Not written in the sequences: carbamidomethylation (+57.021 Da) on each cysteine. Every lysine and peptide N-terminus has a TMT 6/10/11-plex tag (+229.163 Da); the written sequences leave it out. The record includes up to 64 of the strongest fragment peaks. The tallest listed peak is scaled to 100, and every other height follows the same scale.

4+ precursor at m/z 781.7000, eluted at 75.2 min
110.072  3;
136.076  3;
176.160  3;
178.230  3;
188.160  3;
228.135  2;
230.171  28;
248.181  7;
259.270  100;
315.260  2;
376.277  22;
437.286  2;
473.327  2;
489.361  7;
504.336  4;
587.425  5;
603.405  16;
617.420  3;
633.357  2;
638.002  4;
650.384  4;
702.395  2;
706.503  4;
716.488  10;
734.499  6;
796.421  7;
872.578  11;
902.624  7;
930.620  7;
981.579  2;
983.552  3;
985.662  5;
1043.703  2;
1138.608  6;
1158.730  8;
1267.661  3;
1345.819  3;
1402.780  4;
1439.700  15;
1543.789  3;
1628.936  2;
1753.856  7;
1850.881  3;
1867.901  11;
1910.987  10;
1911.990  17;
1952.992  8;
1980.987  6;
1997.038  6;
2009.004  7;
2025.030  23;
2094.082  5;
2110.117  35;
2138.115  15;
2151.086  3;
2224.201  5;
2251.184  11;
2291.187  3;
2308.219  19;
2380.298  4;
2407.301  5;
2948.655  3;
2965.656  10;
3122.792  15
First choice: YTRYPVEEGDKDNIIGVINIK
Confidence in the match: 0.99
Close rivals: nothing close
Molecular formula: C133[13C]12H234N31[15N]3O41; Monoisotopic mass: 3122.7584 Da; Precursor error: +4.0 ppm; Intensity explained: 30%; Bond coverage: 11 of 20; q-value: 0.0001; Protein's organism: Bacillus subtilis; Measured neutral mass: 3122.771 Da; Order taken from the database: Y1-R3, Y4-E7, G9-D10, K11-D12, N13-I14, G16-V17
Ions assigned:
376.277 → y1 +K
489.361 → y2 +I
603.405 → y3 +N
716.488 → y4 +I
872.578 → y6 +GV
985.662 → y7 +I
650.384 → b3 +YTR
1138.608 → b7
1267.661 → b8 +E
1439.700 → b10 +GD
1911.990 → b12 +KD
638.002 → b12(3+)
633.357 → b3-17
796.421 → b4-17
2009.004 → b13-17
136.076 → Y immonium
230.171 → intact tag

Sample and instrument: The sample comes from Bacillus subtilis PY79. The digestion used trypsin. MS/MS acquired on Orbitrap Fusion.